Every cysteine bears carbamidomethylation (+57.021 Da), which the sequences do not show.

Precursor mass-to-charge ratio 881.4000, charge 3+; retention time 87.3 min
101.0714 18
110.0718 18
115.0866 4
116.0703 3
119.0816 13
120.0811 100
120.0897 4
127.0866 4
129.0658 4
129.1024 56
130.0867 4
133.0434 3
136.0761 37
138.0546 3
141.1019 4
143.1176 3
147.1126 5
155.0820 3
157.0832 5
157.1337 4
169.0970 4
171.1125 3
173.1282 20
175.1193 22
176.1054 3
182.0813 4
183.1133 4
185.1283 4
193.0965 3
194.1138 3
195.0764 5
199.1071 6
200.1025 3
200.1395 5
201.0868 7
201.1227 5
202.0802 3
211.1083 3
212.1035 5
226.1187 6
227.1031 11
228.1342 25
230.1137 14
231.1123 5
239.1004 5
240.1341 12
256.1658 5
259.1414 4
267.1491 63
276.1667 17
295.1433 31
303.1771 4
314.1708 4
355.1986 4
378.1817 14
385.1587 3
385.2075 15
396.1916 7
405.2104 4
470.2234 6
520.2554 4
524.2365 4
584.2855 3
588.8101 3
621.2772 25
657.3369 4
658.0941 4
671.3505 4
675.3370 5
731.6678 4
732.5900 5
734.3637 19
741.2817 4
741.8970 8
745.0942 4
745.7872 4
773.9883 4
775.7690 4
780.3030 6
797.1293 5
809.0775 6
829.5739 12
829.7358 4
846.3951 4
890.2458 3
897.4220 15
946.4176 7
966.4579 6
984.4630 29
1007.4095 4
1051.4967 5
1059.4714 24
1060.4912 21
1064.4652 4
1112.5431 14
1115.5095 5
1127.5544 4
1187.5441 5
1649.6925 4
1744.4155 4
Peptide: FFTQPEKDFCNDKSYISEETR picked at isotope +1
Assignment confidence: good, 85%
Chemical formula: C116H169N29O40S; Monoisotopic mass: 2640.1802 Da; Bond coverage: 12 of 20; From protein: Sister chromatid cohesion protein PDS5 homolog A (PDS5A, Q29RF7); Protein positions: 1107-1127; Protein's organism: Homo sapiens
Ions assigned: 101.07 (Imm-Q) | 120.08 (Imm-F) | 133.04 (Imm-C(cam)) | 136.08 (Imm-Y) | 173.13 (IS-28 internal) | 175.12 (y1) | 183.11 (IS-18 internal) | 199.11 (PE-28 internal) | 201.12 (IS internal) | 212.10 (TQ-18 internal) | 226.12 (QP internal) | 227.10 (PE internal) | 230.11 (TQ internal) | 259.14 (y2-17) | 267.15 (a2) | 276.17 (y2) | 295.14 (b2) | 355.20 (PEK internal) | 378.18 (b3-18) | 396.19 (b3) | 405.21 (y3) | 470.22 (PEKD internal) | 621.28 (y5) | 734.36 (y6) | 897.42 (y7) | 946.42 (y15(2+)) | 966.46 (y8-18) | 984.46 (y8) | 1059.47 (y17(2+)) | 1112.54 (y9)

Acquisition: The sample is from Homo sapiens. Peptides were produced with trypsin as the protease. The spectra were recorded with HCD fragmentation.